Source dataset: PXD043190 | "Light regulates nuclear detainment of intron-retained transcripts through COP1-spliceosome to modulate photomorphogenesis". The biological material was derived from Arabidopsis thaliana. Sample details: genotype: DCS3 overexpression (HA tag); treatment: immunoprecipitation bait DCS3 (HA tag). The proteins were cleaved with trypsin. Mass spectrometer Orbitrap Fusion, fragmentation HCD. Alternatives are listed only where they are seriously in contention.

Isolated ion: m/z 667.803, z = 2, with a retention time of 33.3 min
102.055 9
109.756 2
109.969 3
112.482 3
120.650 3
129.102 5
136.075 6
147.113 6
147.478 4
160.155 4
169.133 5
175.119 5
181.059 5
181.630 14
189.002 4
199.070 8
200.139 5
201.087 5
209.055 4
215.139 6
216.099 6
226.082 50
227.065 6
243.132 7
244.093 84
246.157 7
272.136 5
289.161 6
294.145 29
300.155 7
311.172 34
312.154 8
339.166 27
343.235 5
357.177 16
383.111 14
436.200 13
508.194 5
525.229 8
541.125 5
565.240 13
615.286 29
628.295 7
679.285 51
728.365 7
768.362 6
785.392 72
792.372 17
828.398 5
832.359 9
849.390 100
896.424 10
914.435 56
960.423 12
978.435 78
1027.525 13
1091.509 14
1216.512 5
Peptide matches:
* ENIEGLNEM(ox)NR (0.99)
Mods: oxidation on M9
Monoisotopic mass: 1333.5932 Da
Explained intensity: 75%
Bond coverage: 9 of 10
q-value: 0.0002
Neutral mass: 1333.591 Da
Labelled peaks:
| m/z | ion |
|---|---|
| 102.055 | a1 |
| 175.119 | y1 |
| 215.139 | internal IE-CO |
| 216.099 | a2 |
| 226.082 | b2-H2O |
| 227.065 | b2-NH3 |
| 243.132 | internal IE |
| 244.093 | b2 |
| 272.136 | y2-NH3 |
| 289.161 | y2 |
| 300.155 | internal IEG |
| 339.166 | b3-H2O |
| 357.177 | b3 |
| 436.200 | y3 |
| 525.229 | b5-H2O |
| 565.240 | y4 |
| 615.286 | y5-CH4SO |
| 679.285 | y5 |
| 728.365 | y6-CH4SO |
| 785.392 | y7-CH4SO |
| 792.372 | y6 |
| 832.359 | y7-NH3 |
| 849.390 | y7 |
| 914.435 | y8-CH4SO |
| 960.423 | y8-H2O |
| 978.435 | y8 |
| 1091.509 | y9 |